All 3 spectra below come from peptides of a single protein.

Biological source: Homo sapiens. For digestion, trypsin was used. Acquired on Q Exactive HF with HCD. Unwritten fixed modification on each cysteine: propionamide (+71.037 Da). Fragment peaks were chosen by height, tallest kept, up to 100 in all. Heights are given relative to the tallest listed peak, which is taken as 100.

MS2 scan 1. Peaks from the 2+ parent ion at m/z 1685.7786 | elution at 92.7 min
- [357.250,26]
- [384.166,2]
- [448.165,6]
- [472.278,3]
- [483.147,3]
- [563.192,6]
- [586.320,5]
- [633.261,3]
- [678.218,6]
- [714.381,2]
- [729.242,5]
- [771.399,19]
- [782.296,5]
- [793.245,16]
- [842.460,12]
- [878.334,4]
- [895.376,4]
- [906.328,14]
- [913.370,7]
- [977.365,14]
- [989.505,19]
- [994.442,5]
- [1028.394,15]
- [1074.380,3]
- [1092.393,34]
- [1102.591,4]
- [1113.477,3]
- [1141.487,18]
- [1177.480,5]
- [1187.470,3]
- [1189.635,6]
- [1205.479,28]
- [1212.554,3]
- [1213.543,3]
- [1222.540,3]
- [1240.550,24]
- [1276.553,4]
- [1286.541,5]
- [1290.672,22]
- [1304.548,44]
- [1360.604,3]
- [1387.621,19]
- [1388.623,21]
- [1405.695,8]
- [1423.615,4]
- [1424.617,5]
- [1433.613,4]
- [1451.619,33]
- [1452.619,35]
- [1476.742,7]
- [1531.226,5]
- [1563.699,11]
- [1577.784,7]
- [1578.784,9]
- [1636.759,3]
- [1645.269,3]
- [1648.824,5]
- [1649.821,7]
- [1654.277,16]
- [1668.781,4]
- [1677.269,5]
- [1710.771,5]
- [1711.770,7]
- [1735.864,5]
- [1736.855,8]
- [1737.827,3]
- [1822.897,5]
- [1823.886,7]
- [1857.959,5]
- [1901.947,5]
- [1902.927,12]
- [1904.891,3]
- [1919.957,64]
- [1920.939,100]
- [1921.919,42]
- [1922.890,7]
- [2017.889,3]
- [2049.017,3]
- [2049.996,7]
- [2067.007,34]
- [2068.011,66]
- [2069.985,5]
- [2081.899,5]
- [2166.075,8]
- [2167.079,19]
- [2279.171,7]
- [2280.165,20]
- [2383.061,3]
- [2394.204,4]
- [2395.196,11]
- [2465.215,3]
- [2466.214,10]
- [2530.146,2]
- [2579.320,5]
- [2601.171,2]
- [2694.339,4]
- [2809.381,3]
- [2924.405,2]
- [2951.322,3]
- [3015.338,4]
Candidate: M(+15.99)YHDDDLADLVFPSSATADTSIFAGQNDPLK (near certain)
Annotation: 357.250 -> y3 | 384.166 -> b3-CH4SO | 448.165 -> b3 | 472.278 -> y4 | 483.147 -> HDDD internal | 563.192 -> b4 | 586.320 -> y5 | 678.218 -> b5 | 714.381 -> y6 | 771.399 -> y7 | 793.245 -> b6 | 878.334 -> a7 | 906.328 -> b7 | 913.370 -> b8-CH4SO | 977.365 -> b8 | 989.505 -> y9 | 1028.394 -> b9-CH4SO | 1074.380 -> b9-H2O | 1092.393 -> b9 | 1102.591 -> y10 | 1141.487 -> b10-CH4SO | 1177.480 -> a10 | 1187.470 -> b10-H2O | 1189.635 -> y11 | 1205.479 -> b10 | 1240.550 -> b11-CH4SO | 1276.553 -> a11 | 1286.541 -> b11-H2O | 1290.672 -> y12 | 1304.548 -> b11 | 1387.621 -> b12-CH4SO | 1388.623 -> b12-CH4SO M+1 | 1405.695 -> y13 | 1423.615 -> a12 | 1424.617 -> a12 M+1 | 1433.613 -> b12-H2O | 1451.619 -> b12 | 1452.619 -> b12 M+1 | 1476.742 -> y14 | 1577.784 -> y15 | 1578.784 -> y15 M+1 | 1648.824 -> y16 | 1649.821 -> y16 M+1 | 1677.269 -> precursor-NH3 2+ | 1735.864 -> y17 | 1736.855 -> y17 M+1 | 1822.897 -> y18 | 1823.886 -> y18 M+1 | 1901.947 -> y19-H2O | 1902.927 -> y19-NH3 | 1919.957 -> y19 | 2049.017 -> y20-H2O | 2049.996 -> y20-NH3 | 2067.007 -> y20 | 2068.011 -> y20 M+1 | 2166.075 -> y21 | 2167.079 -> y21 M+1 | 2279.171 -> y22 | 2394.204 -> y23 | 2465.215 -> y24

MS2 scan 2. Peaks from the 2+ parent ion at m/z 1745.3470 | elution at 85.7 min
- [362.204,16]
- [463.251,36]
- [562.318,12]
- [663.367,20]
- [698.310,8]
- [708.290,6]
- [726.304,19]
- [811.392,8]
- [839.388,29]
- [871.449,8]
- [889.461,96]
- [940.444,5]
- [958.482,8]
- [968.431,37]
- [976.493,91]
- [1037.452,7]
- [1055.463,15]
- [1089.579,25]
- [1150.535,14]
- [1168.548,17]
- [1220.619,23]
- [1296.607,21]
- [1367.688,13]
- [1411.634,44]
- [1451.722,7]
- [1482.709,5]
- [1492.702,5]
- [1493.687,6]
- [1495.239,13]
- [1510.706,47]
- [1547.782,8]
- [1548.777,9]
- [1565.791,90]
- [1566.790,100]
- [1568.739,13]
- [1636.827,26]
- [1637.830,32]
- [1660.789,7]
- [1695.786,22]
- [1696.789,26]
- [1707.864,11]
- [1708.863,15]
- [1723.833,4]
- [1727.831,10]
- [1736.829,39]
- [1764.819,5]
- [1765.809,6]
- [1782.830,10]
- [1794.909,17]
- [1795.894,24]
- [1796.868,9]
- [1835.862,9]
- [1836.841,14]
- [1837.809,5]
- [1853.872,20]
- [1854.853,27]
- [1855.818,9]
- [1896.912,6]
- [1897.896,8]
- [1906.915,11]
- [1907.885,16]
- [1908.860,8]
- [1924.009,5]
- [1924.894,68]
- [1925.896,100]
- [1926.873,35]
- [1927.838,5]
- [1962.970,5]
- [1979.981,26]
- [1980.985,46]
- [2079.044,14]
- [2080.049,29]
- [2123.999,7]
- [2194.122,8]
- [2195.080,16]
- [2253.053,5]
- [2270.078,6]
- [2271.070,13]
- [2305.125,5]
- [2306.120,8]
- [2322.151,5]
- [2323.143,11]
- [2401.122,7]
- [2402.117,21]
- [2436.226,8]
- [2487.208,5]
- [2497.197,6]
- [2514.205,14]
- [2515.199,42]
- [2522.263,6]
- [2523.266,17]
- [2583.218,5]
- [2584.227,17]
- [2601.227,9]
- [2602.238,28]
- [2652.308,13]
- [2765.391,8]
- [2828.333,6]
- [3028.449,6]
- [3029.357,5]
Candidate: GISEDSHLESLQDVGQSAAPTFMISPETVTGTGK (near certain)
Annotation: 362.204 -> y4 | 463.251 -> y5 | 562.318 -> y6 | 663.367 -> y7 | 698.310 -> a7 | 708.290 -> b7-H2O | 726.304 -> b7 | 811.392 -> a8 | 839.388 -> b8 | 871.449 -> y9-H2O | 889.461 -> y9 | 940.444 -> a9 | 958.482 -> y10-H2O | 968.431 -> b9 | 976.493 -> y10 | 1037.452 -> b10-H2O | 1055.463 -> b10 | 1089.579 -> y11 | 1150.535 -> b11-H2O | 1168.548 -> b11 | 1220.619 -> y12 | 1296.607 -> b12 | 1367.688 -> y13 | 1411.634 -> b13 | 1451.722 -> y14-NH3 | 1482.709 -> a14 | 1492.702 -> b14-H2O | 1493.687 -> b14-NH3 | 1510.706 -> b14 | 1547.782 -> y15-H2O | 1548.777 -> y15-NH3 | 1565.791 -> y15 | 1566.790 -> y15 M+1 | 1636.827 -> y16 | 1637.830 -> y16 M+1 | 1695.786 -> b16 | 1696.789 -> b16 M+1 | 1707.864 -> y17 | 1708.863 -> y17 M+1 | 1736.829 -> precursor-NH3 2+ | 1764.819 -> b17-H2O | 1765.809 -> b17-NH3 | 1782.830 -> b17 | 1794.909 -> y18 | 1835.862 -> b18-H2O | 1836.841 -> b18-NH3 | 1853.872 -> b18 | 1907.885 -> b19-NH3 | 1924.894 -> b19 | 1925.896 -> b19 M+1 | 1962.970 -> y20-NH3 | 1979.981 -> y20 | 1980.985 -> y20 M+1 | 2079.044 -> y21 | 2080.049 -> y21 M+1 | 2253.053 -> b22-NH3 | 2270.078 -> b22 | 2271.070 -> b22 M+1 | 2305.125 -> y23-NH3 | 2306.120 -> y23-NH3 M+1 | 2322.151 -> y23 | 2323.143 -> y23 M+1 | 2401.122 -> b23 | 2402.117 -> b23 M+1 | 2514.205 -> b24 | 2515.199 -> b24 M+1 | 2522.263 -> y25 | 2523.266 -> y25 M+1 | 2583.218 -> b25-H2O | 2601.227 -> b25

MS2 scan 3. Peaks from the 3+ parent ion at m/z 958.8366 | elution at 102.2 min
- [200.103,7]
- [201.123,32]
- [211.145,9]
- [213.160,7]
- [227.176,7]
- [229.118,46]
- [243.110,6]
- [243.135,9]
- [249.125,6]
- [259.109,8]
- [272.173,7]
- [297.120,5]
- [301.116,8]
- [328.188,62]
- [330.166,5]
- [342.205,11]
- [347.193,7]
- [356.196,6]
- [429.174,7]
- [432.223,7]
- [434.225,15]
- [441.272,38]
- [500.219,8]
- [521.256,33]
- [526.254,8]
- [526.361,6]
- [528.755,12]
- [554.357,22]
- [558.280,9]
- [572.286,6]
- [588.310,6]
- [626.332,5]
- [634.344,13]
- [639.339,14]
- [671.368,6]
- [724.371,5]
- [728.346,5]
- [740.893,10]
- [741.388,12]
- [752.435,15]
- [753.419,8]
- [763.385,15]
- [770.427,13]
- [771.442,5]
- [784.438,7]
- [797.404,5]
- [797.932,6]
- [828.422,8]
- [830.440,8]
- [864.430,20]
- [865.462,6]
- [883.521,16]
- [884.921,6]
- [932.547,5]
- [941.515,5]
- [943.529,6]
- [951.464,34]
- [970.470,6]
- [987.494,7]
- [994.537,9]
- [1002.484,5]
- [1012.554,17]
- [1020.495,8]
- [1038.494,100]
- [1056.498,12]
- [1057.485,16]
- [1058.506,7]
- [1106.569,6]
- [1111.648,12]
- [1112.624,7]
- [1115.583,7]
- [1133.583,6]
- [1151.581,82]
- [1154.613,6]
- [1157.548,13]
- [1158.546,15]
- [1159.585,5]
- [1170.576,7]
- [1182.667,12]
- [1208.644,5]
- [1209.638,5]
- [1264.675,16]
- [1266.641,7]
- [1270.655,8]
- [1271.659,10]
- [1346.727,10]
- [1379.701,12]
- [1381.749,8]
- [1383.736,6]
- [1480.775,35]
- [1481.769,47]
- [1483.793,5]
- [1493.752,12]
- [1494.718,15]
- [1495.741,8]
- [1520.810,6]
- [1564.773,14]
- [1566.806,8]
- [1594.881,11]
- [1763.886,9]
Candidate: DLVLLSEIEVAQANDIISSTEISSAEK (near certain)
Annotation: 200.103 -> AQ internal | 201.123 -> a2 | 213.160 -> LV internal | 227.176 -> LL internal | 229.118 -> b2 | 243.135 -> EI internal | 301.116 -> AND internal | 328.188 -> b3 | 330.166 -> y3-NH3 | 342.205 -> IEV internal | 347.193 -> y3 | 429.174 -> QAND internal | 434.225 -> y4 | 441.272 -> b4 | 521.256 -> y5 | 526.361 -> a5 | 554.357 -> b5 | 634.344 -> y6 | 763.385 -> y7 | 770.427 -> b7 | 864.430 -> y8 | 883.521 -> b8 | 951.464 -> y9 | 987.494 -> y19-H2O 2+ | 994.537 -> b9-H2O | 1012.554 -> b9 | 1020.495 -> y10-H2O | 1038.494 -> y10 | 1133.583 -> y11-H2O | 1151.581 -> y11 | 1182.667 -> b11 | 1264.675 -> y12 | 1379.701 -> y13 | 1381.749 -> b13 | 1493.752 -> y14 | 1564.773 -> y15 | 1763.886 -> y17

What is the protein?
Microtubule-associated protein 4 (MAP4, P27816).

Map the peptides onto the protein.
MYHDDDLADLVFPSSATADTSIFAGQNDPLK (143-173), DLVLLSEIEVAQANDIISSTEISSAEK (409-435), GISEDSHLESLQDVGQSAAPTFMISPETVTGTGK (600-633).

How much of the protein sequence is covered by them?
92 of 1152 residues; coverage 8%.